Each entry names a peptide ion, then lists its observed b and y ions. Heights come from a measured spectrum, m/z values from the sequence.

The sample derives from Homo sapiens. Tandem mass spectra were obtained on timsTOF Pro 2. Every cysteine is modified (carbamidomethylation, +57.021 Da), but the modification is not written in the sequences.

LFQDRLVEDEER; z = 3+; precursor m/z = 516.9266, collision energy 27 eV
x:773.430 | rel:323 | ion:b6
x:718.344 | rel:269 | ion:y11^2+
x:677.274 | rel:476 | ion:y5
x:660.346 | rel:338 | ion:b5
x:644.810 | rel:999 | ion:y10^2+
x:623.309 | rel:192 | ion:b10^2+
x:580.781 | rel:353 | ion:y9^2+
x:548.231 | rel:85 | ion:y4
x:523.267 | rel:860 | ion:y8^2+
x:445.217 | rel:384 | ion:y7^2+
x:433.204 | rel:77 | ion:y3
x:330.677 | rel:384 | ion:b5^2+
x:304.162 | rel:461 | ion:y2

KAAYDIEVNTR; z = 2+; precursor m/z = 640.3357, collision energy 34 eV
x:1151.569 | rel:358 | ion:y10
x:1080.532 | rel:537 | ion:y9
x:846.432 | rel:879 | ion:y7
x:791.393 | rel:597 | ion:b7
x:731.405 | rel:641 | ion:y6
x:618.321 | rel:999 | ion:y5
x:549.267 | rel:239 | ion:b5
x:489.278 | rel:149 | ion:y4
x:390.210 | rel:581 | ion:y3

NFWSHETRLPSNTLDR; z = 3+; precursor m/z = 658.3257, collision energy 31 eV
x:1058.480 | rel:81 | ion:b8
x:929.963 | rel:485 | ion:y15^2+
x:915.489 | rel:73 | ion:y8
x:856.429 | rel:999 | ion:y14^2+
x:802.405 | rel:433 | ion:y7
x:801.331 | rel:88 | ion:b6
x:785.873 | rel:316 | ion:b13^2+
x:763.390 | rel:992 | ion:y13^2+
x:719.873 | rel:713 | ion:y12^2+
x:705.353 | rel:95 | ion:y6
x:678.328 | rel:624 | ion:b11^2+
x:651.344 | rel:735 | ion:y11^2+
x:634.812 | rel:220 | ion:b10^2+
x:618.321 | rel:375 | ion:y5
x:586.823 | rel:294 | ion:y10^2+
x:536.299 | rel:330 | ion:y9^2+
x:529.744 | rel:198 | ion:b8^2+
x:504.278 | rel:73 | ion:y4
x:458.248 | rel:118 | ion:y8^2+
x:448.198 | rel:492 | ion:b3
x:401.706 | rel:705 | ion:y7^2+
x:262.119 | rel:191 | ion:b2

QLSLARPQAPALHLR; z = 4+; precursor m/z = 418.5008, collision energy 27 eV
x:1002.584 | rel:110 | ion:y9
x:777.473 | rel:669 | ion:y7
x:715.423 | rel:400 | ion:y13^2+
x:706.436 | rel:979 | ion:y6
x:692.396 | rel:100 | ion:b13^2+
x:671.907 | rel:529 | ion:y12^2+
x:615.365 | rel:100 | ion:y11^2+
x:609.383 | rel:599 | ion:y5
x:538.346 | rel:679 | ion:y4
x:453.269 | rel:999 | ion:y8^2+
x:425.262 | rel:599 | ion:y3
x:389.240 | rel:559 | ion:y7^2+
x:305.195 | rel:719 | ion:y5^2+
x:288.203 | rel:649 | ion:y2

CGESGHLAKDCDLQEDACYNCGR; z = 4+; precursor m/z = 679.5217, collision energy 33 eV
x:1443.599 | rel:757 | ion:b13
x:1144.415 | rel:636 | ion:y9
x:1023.901 | rel:530 | ion:b18^2+
x:1015.372 | rel:151 | ion:y8
x:943.886 | rel:681 | ion:b17^2+
x:900.345 | rel:318 | ion:y7
x:829.308 | rel:363 | ion:y6
x:812.336 | rel:348 | ion:b8
x:722.303 | rel:469 | ion:b13^2+
x:669.277 | rel:772 | ion:y5
x:665.761 | rel:394 | ion:b12^2+
x:628.214 | rel:530 | ion:b6
x:528.232 | rel:560 | ion:b10^2+
x:506.214 | rel:999 | ion:y4
x:434.134 | rel:500 | ion:b4
x:392.171 | rel:984 | ion:y3
x:347.102 | rel:151 | ion:b3

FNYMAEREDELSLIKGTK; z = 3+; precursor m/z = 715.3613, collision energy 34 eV
x:1156.473 | rel:809 | ion:b9
x:999.485 | rel:797 | ion:b17^2+
x:988.604 | rel:571 | ion:y9
x:941.983 | rel:119 | ion:y16^2+
x:860.451 | rel:797 | ion:y15^2+
x:794.931 | rel:999 | ion:y14^2+
x:746.477 | rel:535 | ion:y7
x:659.445 | rel:440 | ion:y6
x:578.740 | rel:274 | ion:b9^2+
x:546.361 | rel:309 | ion:y5
x:494.806 | rel:714 | ion:y9^2+
x:433.277 | rel:166 | ion:y4
x:425.182 | rel:369 | ion:b3
x:373.742 | rel:595 | ion:y7^2+
x:305.182 | rel:333 | ion:y3